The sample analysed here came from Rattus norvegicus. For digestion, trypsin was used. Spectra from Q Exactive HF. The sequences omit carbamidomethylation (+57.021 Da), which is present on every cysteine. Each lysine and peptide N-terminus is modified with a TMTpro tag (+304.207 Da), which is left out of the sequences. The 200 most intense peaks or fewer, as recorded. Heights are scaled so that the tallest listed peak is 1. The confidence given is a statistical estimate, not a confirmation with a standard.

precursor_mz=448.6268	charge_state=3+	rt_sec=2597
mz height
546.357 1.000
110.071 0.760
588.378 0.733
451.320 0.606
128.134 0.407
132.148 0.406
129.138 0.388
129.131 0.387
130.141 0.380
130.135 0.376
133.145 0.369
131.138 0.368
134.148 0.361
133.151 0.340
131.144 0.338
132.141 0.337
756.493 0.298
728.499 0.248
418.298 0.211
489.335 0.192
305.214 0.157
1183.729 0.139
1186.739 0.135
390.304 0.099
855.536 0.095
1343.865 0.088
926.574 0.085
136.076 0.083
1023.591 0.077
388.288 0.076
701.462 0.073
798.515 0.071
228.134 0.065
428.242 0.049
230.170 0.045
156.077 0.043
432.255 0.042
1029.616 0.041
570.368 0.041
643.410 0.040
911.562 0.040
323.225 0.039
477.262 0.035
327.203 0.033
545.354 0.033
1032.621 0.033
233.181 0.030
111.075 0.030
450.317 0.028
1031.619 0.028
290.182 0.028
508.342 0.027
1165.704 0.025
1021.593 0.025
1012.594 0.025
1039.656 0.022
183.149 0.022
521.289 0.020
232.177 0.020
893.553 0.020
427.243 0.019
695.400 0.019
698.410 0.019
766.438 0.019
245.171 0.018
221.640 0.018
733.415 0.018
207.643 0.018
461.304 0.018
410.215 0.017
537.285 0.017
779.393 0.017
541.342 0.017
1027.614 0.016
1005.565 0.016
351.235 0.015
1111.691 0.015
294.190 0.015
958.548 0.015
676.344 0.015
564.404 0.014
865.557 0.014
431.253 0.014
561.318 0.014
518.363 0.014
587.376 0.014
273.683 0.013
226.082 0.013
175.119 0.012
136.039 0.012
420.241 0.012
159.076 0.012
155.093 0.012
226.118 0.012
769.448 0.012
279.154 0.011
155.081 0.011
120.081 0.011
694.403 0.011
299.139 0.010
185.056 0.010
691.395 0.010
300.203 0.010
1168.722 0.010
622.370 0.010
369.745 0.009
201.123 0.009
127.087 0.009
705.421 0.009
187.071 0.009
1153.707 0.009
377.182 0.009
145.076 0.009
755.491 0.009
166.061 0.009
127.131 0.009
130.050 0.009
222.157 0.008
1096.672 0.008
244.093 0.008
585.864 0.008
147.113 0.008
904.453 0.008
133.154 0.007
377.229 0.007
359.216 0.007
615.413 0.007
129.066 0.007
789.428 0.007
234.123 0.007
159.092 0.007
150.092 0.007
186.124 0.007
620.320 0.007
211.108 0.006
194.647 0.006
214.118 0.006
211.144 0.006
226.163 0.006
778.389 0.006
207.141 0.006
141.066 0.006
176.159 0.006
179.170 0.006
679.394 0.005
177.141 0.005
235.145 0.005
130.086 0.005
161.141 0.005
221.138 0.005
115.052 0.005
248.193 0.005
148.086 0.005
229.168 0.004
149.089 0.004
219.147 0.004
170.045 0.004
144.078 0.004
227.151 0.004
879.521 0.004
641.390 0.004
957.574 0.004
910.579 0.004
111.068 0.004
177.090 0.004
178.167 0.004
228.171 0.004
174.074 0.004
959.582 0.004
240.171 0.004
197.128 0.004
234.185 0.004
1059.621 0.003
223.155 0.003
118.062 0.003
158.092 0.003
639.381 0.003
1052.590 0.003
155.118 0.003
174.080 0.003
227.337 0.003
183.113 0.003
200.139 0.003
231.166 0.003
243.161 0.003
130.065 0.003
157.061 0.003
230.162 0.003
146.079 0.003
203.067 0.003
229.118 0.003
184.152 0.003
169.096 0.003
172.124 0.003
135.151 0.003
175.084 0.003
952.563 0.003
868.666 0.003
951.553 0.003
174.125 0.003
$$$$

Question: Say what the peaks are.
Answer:
- immonium H, 110.071
- immonium H M+1, 111.075
- internal GP-CO, 127.087
- reporter ion, 127.131
- reporter ion, 128.134
- internal AG, 129.066
- reporter ion, 129.131
- reporter ion, 129.138
- reporter ion, 130.135
- reporter ion, 130.141
- reporter ion, 131.138
- reporter ion, 131.144
- reporter ion, 132.141
- reporter ion, 132.148
- reporter ion, 133.145
- reporter ion, 133.151
- reporter ion, 133.154
- reporter ion, 134.148
- reporter ion, 135.151
- internal GP, 155.081
- internal PL-CO, 183.149
- internal PL-CO M+1, 184.152
- internal PL, 211.144
- internal AGP, 226.118
- y1++, 226.163
- tag ion, 305.214
- y3++, 351.235
- a1, 390.304
- b1, 418.298
- y1, 451.320
- b2, 489.335
- a3, 518.363
- b3, 546.357
- y2-H2O, 570.368
- y2, 588.378
- a4, 615.413
- b4, 643.410
- y3, 701.462
- a5, 728.499
- b5, 756.493
- y4, 798.515
- y5, 855.536
- a6, 865.557
- b6, 893.553
- y6, 926.574
- p, 1343.865

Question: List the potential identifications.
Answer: LAGPLHK
Certainty: 99%
Probable second peptide in the scan: HDLDLICR (3+, m/z 449.25): y1 175.119, y4 561.318, y5 676.344, y6 789.428, y7 904.453